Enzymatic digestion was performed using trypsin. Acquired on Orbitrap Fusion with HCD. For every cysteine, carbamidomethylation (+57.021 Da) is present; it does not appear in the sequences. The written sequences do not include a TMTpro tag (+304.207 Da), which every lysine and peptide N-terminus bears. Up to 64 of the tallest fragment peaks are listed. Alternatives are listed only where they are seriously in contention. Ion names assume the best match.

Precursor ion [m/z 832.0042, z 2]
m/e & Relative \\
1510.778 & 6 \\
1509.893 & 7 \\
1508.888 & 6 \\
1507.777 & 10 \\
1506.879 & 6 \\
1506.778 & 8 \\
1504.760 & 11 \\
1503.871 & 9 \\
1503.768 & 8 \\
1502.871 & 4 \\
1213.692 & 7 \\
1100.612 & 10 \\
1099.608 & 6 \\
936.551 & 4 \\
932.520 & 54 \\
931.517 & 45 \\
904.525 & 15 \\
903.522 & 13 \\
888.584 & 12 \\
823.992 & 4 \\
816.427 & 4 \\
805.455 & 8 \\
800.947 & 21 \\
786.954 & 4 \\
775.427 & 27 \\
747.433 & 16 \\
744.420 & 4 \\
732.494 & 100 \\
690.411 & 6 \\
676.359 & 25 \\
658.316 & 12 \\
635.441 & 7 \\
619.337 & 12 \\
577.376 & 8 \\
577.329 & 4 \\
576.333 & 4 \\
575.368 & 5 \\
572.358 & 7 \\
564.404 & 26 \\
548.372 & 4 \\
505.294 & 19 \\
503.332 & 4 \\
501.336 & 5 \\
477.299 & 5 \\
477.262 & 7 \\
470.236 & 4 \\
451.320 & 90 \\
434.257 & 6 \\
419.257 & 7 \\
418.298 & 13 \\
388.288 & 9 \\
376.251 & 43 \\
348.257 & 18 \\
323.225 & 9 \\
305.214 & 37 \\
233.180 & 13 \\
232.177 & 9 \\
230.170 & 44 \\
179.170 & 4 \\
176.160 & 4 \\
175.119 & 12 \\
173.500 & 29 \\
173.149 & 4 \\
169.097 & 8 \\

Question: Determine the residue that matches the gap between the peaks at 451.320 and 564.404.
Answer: Difference 113.084, in line with leucine or isoleucine (L/I) (residue mass 113.084).

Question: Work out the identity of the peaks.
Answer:
m/z 169.097: PA internal
m/z 305.214: intact tag
m/z 348.257: a1
m/z 376.251: b1
m/z 451.320: y1
m/z 477.299: a2
m/z 505.294: b2
m/z 564.404: y2
m/z 619.337: b3
m/z 635.441: y3
m/z 676.359: b4
m/z 732.494: y4
m/z 747.433: a5
m/z 775.427: b5
m/z 888.584: y6
m/z 903.522: a7
m/z 904.525: a7 M+1
m/z 931.517: b7
m/z 1099.608: b9

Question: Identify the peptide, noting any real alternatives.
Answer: AENGVGVPAIK
Estimated confidence: almost certain

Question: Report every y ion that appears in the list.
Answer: y1, y2, y3, y4 and y6.